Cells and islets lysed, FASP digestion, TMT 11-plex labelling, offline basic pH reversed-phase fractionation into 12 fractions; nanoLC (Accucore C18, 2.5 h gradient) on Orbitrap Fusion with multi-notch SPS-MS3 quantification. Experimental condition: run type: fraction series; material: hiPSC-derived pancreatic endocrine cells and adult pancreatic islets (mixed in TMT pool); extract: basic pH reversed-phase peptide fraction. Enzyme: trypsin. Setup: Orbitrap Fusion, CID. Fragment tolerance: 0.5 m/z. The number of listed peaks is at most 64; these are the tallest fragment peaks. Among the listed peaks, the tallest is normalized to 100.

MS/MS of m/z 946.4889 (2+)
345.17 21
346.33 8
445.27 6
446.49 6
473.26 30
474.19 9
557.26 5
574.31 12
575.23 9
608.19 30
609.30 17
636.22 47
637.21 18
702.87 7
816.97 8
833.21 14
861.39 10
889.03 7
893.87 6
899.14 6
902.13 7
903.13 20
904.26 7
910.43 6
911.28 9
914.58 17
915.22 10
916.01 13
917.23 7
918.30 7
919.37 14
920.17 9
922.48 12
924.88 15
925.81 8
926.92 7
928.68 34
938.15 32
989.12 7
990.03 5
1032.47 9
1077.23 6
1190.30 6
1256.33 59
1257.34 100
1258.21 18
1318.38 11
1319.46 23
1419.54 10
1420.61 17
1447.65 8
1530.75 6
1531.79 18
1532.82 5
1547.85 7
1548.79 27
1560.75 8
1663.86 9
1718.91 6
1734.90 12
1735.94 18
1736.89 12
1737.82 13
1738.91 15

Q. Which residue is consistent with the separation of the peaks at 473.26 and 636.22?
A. The peaks are 162.96 apart, matching tyrosine (Y) with residue mass 163.06.

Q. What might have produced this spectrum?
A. [+229.1629]-DQYPQQSLEQIGTR 0.99

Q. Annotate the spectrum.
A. b1 (345.17), a2 (445.27), b2 (473.26), b2 iso1 (474.19), y5-NH3 (557.26), y5 (574.31), a3 (608.19), b3 (636.22), b3 iso1 (637.21), a5 (833.21), b5 (861.39), y11 (1256.33), b9 (1318.38), y12 (1419.54), y13-NH3 (1530.75), a11 (1531.79), y13 (1547.85)